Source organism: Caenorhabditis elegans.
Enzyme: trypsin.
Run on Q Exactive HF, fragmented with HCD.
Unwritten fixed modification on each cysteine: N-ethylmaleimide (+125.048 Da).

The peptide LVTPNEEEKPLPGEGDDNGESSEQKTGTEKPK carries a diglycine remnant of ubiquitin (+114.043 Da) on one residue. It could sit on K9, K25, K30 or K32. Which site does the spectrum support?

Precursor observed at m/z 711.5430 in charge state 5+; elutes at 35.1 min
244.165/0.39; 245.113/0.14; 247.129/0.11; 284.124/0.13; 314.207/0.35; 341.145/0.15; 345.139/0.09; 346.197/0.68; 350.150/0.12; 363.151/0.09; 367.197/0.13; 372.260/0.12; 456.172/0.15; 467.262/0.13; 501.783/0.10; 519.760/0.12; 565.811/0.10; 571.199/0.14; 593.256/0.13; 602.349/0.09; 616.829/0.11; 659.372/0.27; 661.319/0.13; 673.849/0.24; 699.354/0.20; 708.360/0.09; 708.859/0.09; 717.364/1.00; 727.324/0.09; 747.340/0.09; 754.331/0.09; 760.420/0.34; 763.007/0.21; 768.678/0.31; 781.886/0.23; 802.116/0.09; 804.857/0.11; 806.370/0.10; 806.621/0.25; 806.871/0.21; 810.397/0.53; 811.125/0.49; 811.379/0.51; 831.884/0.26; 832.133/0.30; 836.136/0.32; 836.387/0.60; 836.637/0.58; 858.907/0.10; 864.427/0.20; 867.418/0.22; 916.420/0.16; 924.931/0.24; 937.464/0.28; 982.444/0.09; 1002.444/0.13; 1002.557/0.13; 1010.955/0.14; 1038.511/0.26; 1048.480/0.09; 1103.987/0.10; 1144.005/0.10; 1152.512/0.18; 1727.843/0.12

Answer: K25 (LVTPNEEEKPLPGEGDDNGESSEQK[+114.0429]TGTEKPK). ion(s): y3 at 372.260, y6 at 659.372 and y7 at 760.420 | fits: K25 | does not fit: K30. y2 at 244.165, y6 at 659.372 and y7 at 760.420 will fit K25 but will not fit K32. The site that agrees with y12^2+ at 717.364, y21^3+ at 768.678 and y16^2+ at 924.931 is K25 and not K9.

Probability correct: 99%
Peak identities:
244.165 y2
372.260 y3
602.349 y5
659.372 y6
760.420 y7
1002.557 y8
501.783 y8^2+
565.811 y9^2+
673.849 y11^2+
717.364 y12^2+
781.886 y13^2+
810.397 y14^2+
867.418 y15^2+
924.931 y16^2+
982.444 y17^2+
1010.955 y18^2+
1103.987 y20^2+
1152.512 y21^2+
768.678 y21^3+
806.370 y22^3+
1048.480 y28^3+
314.207 b3
708.360 y12-H2O^2+
858.907 y15-NH3^2+
916.420 y16-NH3^2+
1002.444 y18-NH3^2+
1144.005 y21-NH3^2+
616.829 b11-H2O^2+
284.124 int(PGE)
341.145 int(PNE)
345.139 int(SEQ)
456.172 int(PGEGD)
571.199 int(PGEGDD)
727.324 int(PNEEEK)
708.859 y12-H2O^2+ M+1